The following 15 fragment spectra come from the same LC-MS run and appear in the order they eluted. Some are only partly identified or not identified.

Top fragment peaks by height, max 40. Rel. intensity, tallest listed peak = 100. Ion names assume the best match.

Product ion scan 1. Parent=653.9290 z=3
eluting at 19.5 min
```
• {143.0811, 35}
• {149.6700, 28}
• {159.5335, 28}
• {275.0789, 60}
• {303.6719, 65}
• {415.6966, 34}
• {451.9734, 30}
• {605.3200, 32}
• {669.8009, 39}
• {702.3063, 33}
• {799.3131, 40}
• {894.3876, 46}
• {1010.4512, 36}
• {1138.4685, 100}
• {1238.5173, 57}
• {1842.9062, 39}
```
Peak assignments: 605.3200 -> y(5) | 894.3876 -> y(7) | 1138.4685 -> y(9) | 669.8009 -> y(11)²⁺ | 275.0789 -> b(2) | 799.3131 -> y(13)-NH3²⁺
What it could be:
1. NC[+57.0215]AEM[+15.9949]TVEDC[+57.0215]ESNKEK (0.90)
Error: -0.2 ppm
Source protein: Uncharacterized protein (DDB_G0270922, Q55DB9)
Position in protein: 54-69
Protein's organism: Dictyostelium discoideum

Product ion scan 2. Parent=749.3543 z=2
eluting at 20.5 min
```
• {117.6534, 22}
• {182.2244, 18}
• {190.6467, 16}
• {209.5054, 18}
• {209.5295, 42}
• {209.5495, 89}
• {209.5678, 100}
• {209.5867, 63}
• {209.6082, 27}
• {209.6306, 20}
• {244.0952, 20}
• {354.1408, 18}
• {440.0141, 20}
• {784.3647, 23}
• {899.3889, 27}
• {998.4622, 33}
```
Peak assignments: 784.3647 -> y(7) | 899.3889 -> y(8) | 998.4622 -> y(9) | 244.0952 -> b(2) | 354.1408 -> b(3)-H2O
What it could be:
1. NEQKVDC[+57.0215]GGSYIK (0.90)
Error: +0.7 ppm
Source protein: Calreticulin (crtA, Q23858)
Position in protein: 99-111
Protein's organism: Dictyostelium discoideum

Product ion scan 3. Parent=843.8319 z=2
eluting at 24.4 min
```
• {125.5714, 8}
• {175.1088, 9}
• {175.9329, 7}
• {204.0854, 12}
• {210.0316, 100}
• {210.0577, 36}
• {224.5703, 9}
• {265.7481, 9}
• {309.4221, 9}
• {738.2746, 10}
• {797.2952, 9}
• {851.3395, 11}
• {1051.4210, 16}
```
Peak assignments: 738.2746 -> y(6) | 851.3395 -> y(7) | 1051.4210 -> y(9) | 175.1088 -> a(2)
What it could be:
1. TTSDC[+57.0215]AAELDDNSC[+57.0215]K (0.60)

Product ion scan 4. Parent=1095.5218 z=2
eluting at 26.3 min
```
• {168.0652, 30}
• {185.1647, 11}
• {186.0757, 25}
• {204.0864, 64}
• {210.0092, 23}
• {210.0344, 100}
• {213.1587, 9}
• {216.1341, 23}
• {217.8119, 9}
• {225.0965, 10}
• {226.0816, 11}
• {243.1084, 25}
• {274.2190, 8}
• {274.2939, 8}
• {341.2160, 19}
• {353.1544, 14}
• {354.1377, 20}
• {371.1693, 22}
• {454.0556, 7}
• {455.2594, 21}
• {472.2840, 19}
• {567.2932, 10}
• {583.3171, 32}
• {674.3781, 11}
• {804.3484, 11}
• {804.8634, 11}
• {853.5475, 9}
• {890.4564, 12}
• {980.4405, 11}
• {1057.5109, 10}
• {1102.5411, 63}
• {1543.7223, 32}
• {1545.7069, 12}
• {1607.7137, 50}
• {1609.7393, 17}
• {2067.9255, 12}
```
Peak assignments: 674.3781 -> y(6) | 890.4564 -> y(8) | 1102.5411 -> y(10) | 1607.7137 -> y(15) | 213.1587 -> b(2) | 341.2160 -> b(3) | 455.2594 -> b(4) | 583.3171 -> b(5) | 1543.7223 -> y(15)-CH4SO | 980.4405 -> y(18)-H2O²⁺ | 185.1647 -> a(2)
What it could be:
1. IVQNQPSSSM[+15.9949]PDTDTQNLAK (0.90)
Error: +0.9 ppm
Source protein: Phospholipase D Z (pldZ, Q54SA1)
Position in protein: 114-133
Protein's organism: Dictyostelium discoideum

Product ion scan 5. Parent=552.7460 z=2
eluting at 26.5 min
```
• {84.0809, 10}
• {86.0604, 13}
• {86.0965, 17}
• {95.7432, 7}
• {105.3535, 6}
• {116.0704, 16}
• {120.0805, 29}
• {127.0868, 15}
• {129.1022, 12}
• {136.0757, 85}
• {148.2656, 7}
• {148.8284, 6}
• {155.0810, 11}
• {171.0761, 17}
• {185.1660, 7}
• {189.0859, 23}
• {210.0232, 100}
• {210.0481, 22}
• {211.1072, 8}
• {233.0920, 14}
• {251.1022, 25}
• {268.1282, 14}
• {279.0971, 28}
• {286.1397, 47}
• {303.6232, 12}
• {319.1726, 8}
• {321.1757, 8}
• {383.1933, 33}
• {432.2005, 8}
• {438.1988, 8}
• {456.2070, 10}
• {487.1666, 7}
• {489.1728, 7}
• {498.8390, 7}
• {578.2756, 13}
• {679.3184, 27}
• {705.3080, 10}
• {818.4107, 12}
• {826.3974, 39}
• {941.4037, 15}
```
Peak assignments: 321.1757 -> y(3) | 578.2756 -> y(5) | 679.3184 -> y(6) | 826.3974 -> y(7) | 941.4037 -> y(8) | 279.0971 -> b(2) | 129.1022 -> y(1)-H2O | 432.2005 -> y(4)-NH3 | 251.1022 -> a(2) | 84.0809 -> K-NH3 immonium | 120.0805 -> F immonium | 136.0757 -> Y immonium
What it could be:
1. YDFTEQSSK (0.99)
Error: +0.3 ppm
Source protein: Uncharacterized protein (DDB_G0271548, Q86JG4)
Position in protein: 156-164
Protein's organism: Dictyostelium discoideum

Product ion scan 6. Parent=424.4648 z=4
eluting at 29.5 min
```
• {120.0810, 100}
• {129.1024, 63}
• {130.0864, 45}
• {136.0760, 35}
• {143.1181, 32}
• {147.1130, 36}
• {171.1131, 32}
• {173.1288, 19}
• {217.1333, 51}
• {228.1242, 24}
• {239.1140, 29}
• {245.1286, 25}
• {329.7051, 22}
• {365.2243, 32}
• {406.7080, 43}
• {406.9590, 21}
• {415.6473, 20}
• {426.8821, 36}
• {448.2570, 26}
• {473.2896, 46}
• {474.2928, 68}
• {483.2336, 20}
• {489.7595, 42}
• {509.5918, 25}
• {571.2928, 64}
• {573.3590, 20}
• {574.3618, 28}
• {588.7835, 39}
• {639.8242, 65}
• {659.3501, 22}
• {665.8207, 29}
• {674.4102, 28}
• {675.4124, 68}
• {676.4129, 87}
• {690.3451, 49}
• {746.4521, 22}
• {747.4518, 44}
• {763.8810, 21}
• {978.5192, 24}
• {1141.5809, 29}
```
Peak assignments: 147.1130 -> y(1) | 448.2570 -> y(4) | 659.3501 -> y(6) | 978.5192 -> y(8) | 489.7595 -> y(8)²⁺ | 1141.5809 -> y(9) | 571.2928 -> y(9)²⁺ | 639.8242 -> y(10)²⁺ | 426.8821 -> y(10)³⁺ | 690.3451 -> y(11)²⁺ | 763.8810 -> y(12)²⁺ | 509.5918 -> y(12)³⁺ | 406.7080 -> y(13)⁴⁺ | 129.1024 -> y(1)-H2O | 130.0864 -> y(1)-NH3 | 217.1333 -> int PF-CO | 239.1140 -> int TH | 245.1286 -> int PF | 483.2336 -> int YYR | 120.0810 -> F immonium | 136.0760 -> Y immonium | 406.9590 -> y(13)⁴⁺ M+1
What it could be:
1. APFTHYYRPNPGFK (0.99)
Error: -3.8 ppm

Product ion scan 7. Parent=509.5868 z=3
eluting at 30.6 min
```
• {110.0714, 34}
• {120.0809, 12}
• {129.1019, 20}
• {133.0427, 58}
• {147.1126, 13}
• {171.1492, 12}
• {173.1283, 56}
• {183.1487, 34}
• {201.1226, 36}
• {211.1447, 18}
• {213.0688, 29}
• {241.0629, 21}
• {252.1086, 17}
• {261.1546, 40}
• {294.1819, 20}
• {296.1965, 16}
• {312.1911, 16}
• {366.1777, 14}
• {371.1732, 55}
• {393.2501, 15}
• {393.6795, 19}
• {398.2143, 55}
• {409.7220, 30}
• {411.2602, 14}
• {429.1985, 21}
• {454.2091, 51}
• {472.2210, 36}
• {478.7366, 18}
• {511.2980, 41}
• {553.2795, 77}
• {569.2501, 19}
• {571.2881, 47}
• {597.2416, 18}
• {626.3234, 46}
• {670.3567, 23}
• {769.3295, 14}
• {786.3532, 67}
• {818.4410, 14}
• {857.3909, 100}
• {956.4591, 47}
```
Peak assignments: 147.1126 -> y(1) | 261.1546 -> y(2) | 398.2143 -> y(3) | 511.2980 -> y(4) | 626.3234 -> y(5) | 786.3532 -> y(6) | 393.6795 -> y(6)²⁺ | 857.3909 -> y(7) | 429.1985 -> y(7)²⁺ | 956.4591 -> y(8) | 478.7366 -> y(8)²⁺ | 371.1732 -> b(3) | 472.2210 -> b(4) | 571.2881 -> b(5) | 670.3567 -> b(6) | 129.1019 -> y(1)-H2O | 769.3295 -> y(6)-NH3 | 454.2091 -> b(4)-H2O | 553.2795 -> b(5)-H2O | 133.0427 -> a(1) | 173.1283 -> int TV-CO | 183.1487 -> int PI-CO | 201.1226 -> int TV | 211.1447 -> int PI | 252.1086 -> int HN | 294.1819 -> int PIT-H2O | 312.1911 -> int PIT | 366.1777 -> int DLH | 411.2602 -> int PITV | 110.0714 -> H immonium
What it could be:
1. C[+57.0215]PITVVAC[+57.0215]DLHNK (0.98)
Error: +0.3 ppm
Source protein: Cathepsin D (ctsD, O76856)
Position in protein: 94-106
Protein's organism: Dictyostelium discoideum

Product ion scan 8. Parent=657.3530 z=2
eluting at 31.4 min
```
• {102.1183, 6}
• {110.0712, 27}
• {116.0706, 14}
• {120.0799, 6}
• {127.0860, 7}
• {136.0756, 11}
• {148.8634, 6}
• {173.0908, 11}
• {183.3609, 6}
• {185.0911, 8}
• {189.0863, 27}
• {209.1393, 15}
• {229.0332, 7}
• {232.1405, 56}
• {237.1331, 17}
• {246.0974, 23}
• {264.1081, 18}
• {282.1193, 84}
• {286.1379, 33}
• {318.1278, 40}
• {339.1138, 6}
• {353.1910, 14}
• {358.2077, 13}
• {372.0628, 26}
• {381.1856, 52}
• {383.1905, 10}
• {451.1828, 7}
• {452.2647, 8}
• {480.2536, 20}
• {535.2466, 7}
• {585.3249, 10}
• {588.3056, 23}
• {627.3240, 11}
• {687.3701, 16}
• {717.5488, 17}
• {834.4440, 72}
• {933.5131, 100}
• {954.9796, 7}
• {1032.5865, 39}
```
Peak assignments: 232.1405 -> y(2) | 588.3056 -> y(6) | 687.3701 -> y(7) | 834.4440 -> y(8) | 933.5131 -> y(9) | 1032.5865 -> y(10) | 585.3249 -> y(11)²⁺ | 282.1193 -> b(3) | 381.1856 -> b(4) | 480.2536 -> b(5) | 627.3240 -> b(6) | 264.1081 -> b(3)-H2O | 353.1910 -> a(4) | 209.1393 -> int HV-CO | 237.1331 -> int HV | 110.0712 -> H immonium | 120.0799 -> F immonium
What it could be:
1. GSHVVFVGLADGR (0.99)
Error: +2.0 ppm
Source protein: Saposin B-type domain-containing protein (DDB_G0272785, Q86B07)
Position in protein: 403-415
Protein's organism: Dictyostelium discoideum

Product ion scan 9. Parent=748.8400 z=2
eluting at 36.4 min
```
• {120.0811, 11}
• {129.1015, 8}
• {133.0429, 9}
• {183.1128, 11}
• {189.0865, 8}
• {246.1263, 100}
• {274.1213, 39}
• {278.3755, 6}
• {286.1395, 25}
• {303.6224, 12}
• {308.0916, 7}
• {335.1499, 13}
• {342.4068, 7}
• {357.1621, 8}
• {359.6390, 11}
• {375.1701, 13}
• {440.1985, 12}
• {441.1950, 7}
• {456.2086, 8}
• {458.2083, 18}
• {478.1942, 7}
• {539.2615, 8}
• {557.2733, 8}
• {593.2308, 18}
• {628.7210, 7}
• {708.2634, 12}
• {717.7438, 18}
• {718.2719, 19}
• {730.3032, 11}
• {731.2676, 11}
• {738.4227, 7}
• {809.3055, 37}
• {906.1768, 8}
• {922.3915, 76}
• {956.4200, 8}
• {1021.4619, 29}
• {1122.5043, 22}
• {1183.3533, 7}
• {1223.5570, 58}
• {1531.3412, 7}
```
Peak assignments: 335.1499 -> y(2) | 593.2308 -> y(4) | 708.2634 -> y(5) | 809.3055 -> y(6) | 922.3915 -> y(7) | 1021.4619 -> y(8) | 1122.5043 -> y(9) | 1223.5570 -> y(10) | 274.1213 -> b(2) | 375.1701 -> b(3) | 357.1621 -> b(3)-H2O | 458.2083 -> b(4)-H2O | 557.2733 -> b(5)-H2O | 133.0429 -> a(1) | 246.1263 -> a(2)
What it could be:
1. C[+57.0215]ITTVLTDEEC[+57.0215]R (0.99)
Error: +0.5 ppm
Source protein: Protein psiP (psiP, Q54VS2)
Position in protein: 455-466
Protein's organism: Dictyostelium discoideum

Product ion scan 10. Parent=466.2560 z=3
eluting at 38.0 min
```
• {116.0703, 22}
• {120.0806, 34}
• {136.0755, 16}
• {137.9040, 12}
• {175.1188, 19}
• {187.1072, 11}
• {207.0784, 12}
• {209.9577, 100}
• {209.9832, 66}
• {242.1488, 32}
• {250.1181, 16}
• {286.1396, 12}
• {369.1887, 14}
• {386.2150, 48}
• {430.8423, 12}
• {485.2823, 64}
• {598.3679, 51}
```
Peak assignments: 175.1188 -> y(1) | 386.2150 -> y(3) | 485.2823 -> y(4) | 598.3679 -> y(5) | 369.1887 -> y(3)-NH3
What it could be:
1. QGDASINIIVPNR (0.90)
Error: -0.6 ppm
Source protein: IPT/TIG domain-containing protein (DDB_G0269740, Q55D91)
Position in protein: 484-496
Protein's organism: Dictyostelium discoideum

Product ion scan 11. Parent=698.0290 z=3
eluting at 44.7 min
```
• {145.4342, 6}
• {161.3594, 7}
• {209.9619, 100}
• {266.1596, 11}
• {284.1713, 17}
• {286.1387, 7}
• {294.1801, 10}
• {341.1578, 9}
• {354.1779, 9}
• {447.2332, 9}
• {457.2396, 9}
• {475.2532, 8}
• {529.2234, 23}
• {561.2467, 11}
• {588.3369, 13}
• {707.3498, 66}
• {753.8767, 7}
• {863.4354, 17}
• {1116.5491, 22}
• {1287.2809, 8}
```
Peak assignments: 284.1713 -> y(2) | 447.2332 -> y(3) | 707.3498 -> y(5) | 354.1779 -> y(5)²⁺ | 863.4354 -> y(7) | 588.3369 -> b(5) | 1116.5491 -> b(11) | 266.1596 -> y(2)-H2O | 286.1387 -> int GDI | 475.2532 -> int PLTY | 529.2234 -> int PGTTGD | 561.2467 -> int PYYH
What it could be:
1. LPLTYPGTTGDIGVPYYHK (0.90)
Error: -1.2 ppm
Source protein: Lysosomal beta glucosidase (gluA, Q23892)
Position in protein: 662-680
Protein's organism: Dictyostelium discoideum

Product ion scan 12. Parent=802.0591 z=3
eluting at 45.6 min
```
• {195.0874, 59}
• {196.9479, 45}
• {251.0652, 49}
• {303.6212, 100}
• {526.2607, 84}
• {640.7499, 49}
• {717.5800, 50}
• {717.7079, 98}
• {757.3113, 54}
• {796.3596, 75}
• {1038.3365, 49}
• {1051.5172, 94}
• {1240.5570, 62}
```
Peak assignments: 1051.5172 -> y(9) | 526.2607 -> y(9)²⁺ | 195.0874 -> b(2) | 1240.5570 -> b(12)
What it could be:
1. HGTC[+57.0215]SITGPITDIHDYFATGIK (0.60)

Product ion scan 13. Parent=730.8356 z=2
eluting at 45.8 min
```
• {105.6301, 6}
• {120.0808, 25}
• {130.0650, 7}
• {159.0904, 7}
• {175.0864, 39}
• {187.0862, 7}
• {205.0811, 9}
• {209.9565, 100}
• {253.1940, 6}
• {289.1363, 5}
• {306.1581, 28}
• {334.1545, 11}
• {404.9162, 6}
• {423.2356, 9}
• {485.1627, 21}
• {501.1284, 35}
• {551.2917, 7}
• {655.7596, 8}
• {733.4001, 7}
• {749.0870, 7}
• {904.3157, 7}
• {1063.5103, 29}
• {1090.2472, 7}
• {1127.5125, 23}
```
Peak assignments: 423.2356 -> y(3) | 551.2917 -> y(4) | 1127.5125 -> y(9) | 334.1545 -> b(2) | 733.4001 -> y(6)-CH4SO | 1063.5103 -> y(9)-CH4SO | 306.1581 -> a(2) | 120.0808 -> F immonium | 159.0904 -> W immonium
What it could be:
1. FWSNEM[+15.9949]VQTFR (0.90)
Error: +0.8 ppm
Source protein: Lysosomal alpha-mannosidase (manA, P34098)
Position in protein: 688-698
Protein's organism: Dictyostelium discoideum

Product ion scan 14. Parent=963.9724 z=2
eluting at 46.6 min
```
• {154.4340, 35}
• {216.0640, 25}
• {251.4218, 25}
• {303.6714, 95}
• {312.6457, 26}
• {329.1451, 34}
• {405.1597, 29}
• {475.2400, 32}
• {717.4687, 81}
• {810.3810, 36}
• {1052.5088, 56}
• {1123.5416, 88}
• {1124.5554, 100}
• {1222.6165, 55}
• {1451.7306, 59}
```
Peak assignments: 475.2400 -> y(3) | 810.3810 -> y(6) | 1052.5088 -> y(8) | 1123.5416 -> y(9) | 1222.6165 -> y(10) | 1451.7306 -> y(12) | 329.1451 -> b(3)
What it could be:
1. AEQFTQVALEYATHYR (0.90)
Error: +1.6 ppm
Source protein: Lysosomal alpha-mannosidase (manA, P34098)
Position in protein: 266-281
Protein's organism: Dictyostelium discoideum

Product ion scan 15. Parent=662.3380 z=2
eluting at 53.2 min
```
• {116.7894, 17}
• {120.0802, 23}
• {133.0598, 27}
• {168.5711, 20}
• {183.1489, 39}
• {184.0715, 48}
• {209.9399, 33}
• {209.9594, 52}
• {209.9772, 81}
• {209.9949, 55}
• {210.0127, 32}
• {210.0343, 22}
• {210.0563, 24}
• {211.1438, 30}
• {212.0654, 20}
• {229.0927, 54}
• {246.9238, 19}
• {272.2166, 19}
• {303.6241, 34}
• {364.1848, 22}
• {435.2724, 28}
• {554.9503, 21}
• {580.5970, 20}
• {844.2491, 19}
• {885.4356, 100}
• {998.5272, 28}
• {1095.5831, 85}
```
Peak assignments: 435.2724 -> y(3) | 885.4356 -> y(7) | 998.5272 -> y(8) | 1095.5831 -> y(9) | 229.0927 -> b(2) | 212.0654 -> b(2)-NH3 | 120.0802 -> F immonium
What it could be:
1. NNPLSTFDIFR (0.90)
Error: -0.3 ppm
Source protein: Uncharacterized protein DDB_G0290387 (DDB_G0290387, Q54G58)
Position in protein: 100-110
Protein's organism: Dictyostelium discoideum

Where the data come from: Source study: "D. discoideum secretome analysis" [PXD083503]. Organism: Dictyostelium discoideum. Conditions of this sample: material: culture supernatant (secretome); treatment: starvation; time: 6 h; medium: phosphate buffer-sorbitol with 100 µM CaCl2. Protein digestion was performed with trypsin. Data acquired on Q Exactive.